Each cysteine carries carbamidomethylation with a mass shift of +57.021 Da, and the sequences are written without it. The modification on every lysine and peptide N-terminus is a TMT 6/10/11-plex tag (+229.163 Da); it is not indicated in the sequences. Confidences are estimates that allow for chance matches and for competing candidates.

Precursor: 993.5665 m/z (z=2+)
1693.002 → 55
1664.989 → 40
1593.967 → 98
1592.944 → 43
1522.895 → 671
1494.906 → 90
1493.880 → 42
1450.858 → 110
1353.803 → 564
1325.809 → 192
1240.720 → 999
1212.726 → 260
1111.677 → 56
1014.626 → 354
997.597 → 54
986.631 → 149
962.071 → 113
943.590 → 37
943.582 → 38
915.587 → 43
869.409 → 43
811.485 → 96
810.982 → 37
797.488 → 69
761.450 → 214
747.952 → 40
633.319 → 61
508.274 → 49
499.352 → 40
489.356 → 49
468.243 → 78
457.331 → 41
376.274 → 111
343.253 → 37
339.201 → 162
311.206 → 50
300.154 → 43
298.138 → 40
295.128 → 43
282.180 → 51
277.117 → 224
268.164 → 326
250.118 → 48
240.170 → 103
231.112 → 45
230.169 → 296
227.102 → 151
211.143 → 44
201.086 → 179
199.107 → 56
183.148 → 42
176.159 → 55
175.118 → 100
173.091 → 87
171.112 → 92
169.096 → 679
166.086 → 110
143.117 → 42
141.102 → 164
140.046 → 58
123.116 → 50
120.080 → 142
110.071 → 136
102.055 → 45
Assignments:
- 1240.720: b9
- 1353.803: b10
- 1014.626: b7
- 268.164: int PAV
- 230.169: intact tag
- 1212.726: a9
- 277.117: y2-H2O
- 761.450: b12²⁺
- 1325.809: a10
- 339.201: int PAVA
- 986.631: a7
- 120.080: imm(F)
- 166.086: y1
- 1450.858: b11
- 468.243: int PAVAE
- 633.319: y6
- 1111.677: b8
- 997.597: b7-NH3
- 282.180: int LAP
- 508.274: int PELPA
- 102.055: imm(E)
- 300.154: int VAE
- 295.128: y2
- 915.587: a6
- 298.138: int APE
- 499.352: b2
- 343.253: b1
- 810.982: b13²⁺
- 943.590: b6
Plausible peptides:
- LRPSFLAPELPAVAEF [0.99]
Calculated mass: 1985.1189 Da; Matched intensity: 56%; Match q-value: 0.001; Organism: Nematostella vectensis; Cleavage: one end was not made by the enzyme; Order not fixed by the main ion series: P3-L6

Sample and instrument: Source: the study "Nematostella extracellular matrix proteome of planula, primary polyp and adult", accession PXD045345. This one is from Nematostella vectensis. Recorded for this sample: material: decellularized mesoglea (extracellular matrix). The digesting enzyme was trypsin. Spectrometer: Q Exactive.